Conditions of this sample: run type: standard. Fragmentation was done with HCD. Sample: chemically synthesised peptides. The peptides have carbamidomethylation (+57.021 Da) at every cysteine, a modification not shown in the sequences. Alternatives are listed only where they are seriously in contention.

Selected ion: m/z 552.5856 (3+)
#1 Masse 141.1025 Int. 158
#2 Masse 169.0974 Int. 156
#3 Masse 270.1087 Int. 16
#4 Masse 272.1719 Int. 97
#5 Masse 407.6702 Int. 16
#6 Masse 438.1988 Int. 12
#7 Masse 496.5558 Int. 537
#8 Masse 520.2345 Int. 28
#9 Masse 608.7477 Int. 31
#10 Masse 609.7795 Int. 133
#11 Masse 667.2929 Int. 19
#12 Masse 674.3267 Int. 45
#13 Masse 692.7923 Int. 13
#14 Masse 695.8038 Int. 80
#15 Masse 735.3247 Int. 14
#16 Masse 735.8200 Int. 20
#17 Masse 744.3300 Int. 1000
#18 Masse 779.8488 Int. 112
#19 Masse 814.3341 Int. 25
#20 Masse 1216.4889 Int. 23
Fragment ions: 272.1719 (y2 +PR); 674.3267 (y5 +WSE); 609.7795 (y10 2+); 667.2929 (y11 2+ +D); 695.8038 (y12 2+ +G); 744.3300 (y13 2+ +P); 496.5558 (y13 3+); 779.8488 (y14 2+ +A); 520.2345 (y14 3+); 169.0974 (b2 +PA); 438.1988 (b5 +PGD); 692.7923 (b13 2+); 735.3247 (y13-H2O 2+); 735.8200 (y13-NH3 2+); 141.1025 (a2); 270.1087 (PGD internal)
Assignment: PAPGDSREGDWSEPR
Conf.: very high
PTMs: none; Elemental formula: C69H102N22O26; Error: +0.9 ppm; Backbone bonds with an ion: 7 of 14; Order not shown by the fragments: S6-D10, W11-E13, P14-R15